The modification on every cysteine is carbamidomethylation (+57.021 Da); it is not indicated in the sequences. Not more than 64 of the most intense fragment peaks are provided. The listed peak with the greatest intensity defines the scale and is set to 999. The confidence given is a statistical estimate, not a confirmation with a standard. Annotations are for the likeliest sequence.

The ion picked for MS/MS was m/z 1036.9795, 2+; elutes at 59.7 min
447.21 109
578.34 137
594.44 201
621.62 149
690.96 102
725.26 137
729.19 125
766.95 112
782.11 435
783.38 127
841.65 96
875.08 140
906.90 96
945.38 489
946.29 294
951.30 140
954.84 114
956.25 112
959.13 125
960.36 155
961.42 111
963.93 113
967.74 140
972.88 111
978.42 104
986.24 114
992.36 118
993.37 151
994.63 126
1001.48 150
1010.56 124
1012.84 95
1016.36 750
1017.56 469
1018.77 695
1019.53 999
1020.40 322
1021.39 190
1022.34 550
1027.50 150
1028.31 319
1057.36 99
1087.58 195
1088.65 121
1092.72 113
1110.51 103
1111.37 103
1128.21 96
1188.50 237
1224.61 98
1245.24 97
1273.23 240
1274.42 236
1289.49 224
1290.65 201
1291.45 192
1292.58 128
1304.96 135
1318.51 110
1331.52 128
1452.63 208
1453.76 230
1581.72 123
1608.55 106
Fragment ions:
y3 +NWK	447.21
y4 +M	578.34
y5 +F	725.26
y6 +G	782.11
y7 +Y	945.38
y8 +A	1016.36
y9 +A	1087.58
y10 +T	1188.50
y11 +T	1289.49
y12 +Y	1452.63
y13 +E	1581.72
y16 2+ +SLY	972.88
b8	986.24
b9 +A	1057.36
b10-H2O	1110.51
b12-NH3	1331.52
b14-H2O	1608.55
parent-H2O 2+	1028.31
y7 13C	946.29
y8 13C	1017.56
y9 13C	1088.65
y11 13C	1290.65
y12 13C	1453.76
Best match: QSLYEYTTAAYGFMNWK (confidence 0.99)
Formula: C97H133N21O28S; Theoretical neutral mass: 2071.9350 Da; Precursor mass error: +4.6 ppm; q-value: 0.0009; Order not shown by the fragments: S2-Y4, N15-K17

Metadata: The sample comes from Verticillium longisporum. Conditions of this sample: strain: Vl43; material: culture supernatant (exoproteome); medium: simulated xylem medium; time: 4 days in test medium after 4 days pre-culture. The peptides come from proteins digested with trypsin. The instrument was LTQ Orbitrap Velos, and the fragmentation method was CID. Fragments were measured at unit resolution, so match them within 0.5 m/z.